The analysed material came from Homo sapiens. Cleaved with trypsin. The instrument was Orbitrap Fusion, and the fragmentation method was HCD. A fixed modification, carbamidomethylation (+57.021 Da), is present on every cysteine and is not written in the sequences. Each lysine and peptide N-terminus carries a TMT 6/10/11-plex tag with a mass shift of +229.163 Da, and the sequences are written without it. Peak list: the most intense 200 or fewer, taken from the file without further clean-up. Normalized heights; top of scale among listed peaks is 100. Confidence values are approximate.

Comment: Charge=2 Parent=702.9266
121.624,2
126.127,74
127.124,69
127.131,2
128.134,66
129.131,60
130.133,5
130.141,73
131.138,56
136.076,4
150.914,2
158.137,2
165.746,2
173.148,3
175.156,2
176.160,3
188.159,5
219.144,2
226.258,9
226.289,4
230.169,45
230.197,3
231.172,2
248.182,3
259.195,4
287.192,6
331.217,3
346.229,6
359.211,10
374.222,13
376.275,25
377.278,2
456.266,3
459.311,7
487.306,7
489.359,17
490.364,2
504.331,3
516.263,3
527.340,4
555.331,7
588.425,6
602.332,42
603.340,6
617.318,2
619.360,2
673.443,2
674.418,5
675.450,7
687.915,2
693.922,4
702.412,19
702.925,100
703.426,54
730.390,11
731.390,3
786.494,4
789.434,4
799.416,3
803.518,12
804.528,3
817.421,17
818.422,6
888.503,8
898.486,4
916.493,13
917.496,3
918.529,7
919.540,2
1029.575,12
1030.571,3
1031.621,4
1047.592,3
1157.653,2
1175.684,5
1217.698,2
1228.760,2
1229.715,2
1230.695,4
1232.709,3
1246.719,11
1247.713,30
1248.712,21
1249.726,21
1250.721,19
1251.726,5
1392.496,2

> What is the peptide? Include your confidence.
GSIDQSVLK, confident, 99%

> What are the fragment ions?
702.93  precursor++
126.13  reporter ion
130.14  reporter ion
127.12  reporter ion
128.13  reporter ion
129.13  reporter ion
131.14  reporter ion
703.43  precursor++ isotope
230.17  intact tag
602.33  b4
376.28  y1
817.42  b6
489.36  y2
916.49  b7
374.22  b2
803.52  y5
1029.58  b8
730.39  b5
459.31  a3
918.53  y6
487.31  b3
675.45  y4
603.34  b4 isotope
588.43  y3
287.19  b1
818.42  b6 isotope
346.23  a2
130.13  reporter ion
786.49  y5-NH3
898.49  b7-H2O
693.92  precursor-H2O++
1031.62  y7
259.20  a1
799.42  b6-H2O
731.39  b5 isotope
917.50  b7 isotope
804.53  y5 isotope
1030.57  b8 isotope
231.17  intact tag isotope
127.13  reporter ion
919.54  y6 isotope
377.28  y1 isotope
490.36  y2 isotope

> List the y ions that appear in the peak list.
y1, y2, y3, y4, y5, y6 and y7.

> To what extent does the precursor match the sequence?
Expected m/z 702.9268; deviation -0.2 ppm.

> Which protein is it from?
Nipped-B-like protein (NIPBL, Q6KC79), residues 1041 to 1049.

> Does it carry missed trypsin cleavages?
No site was missed.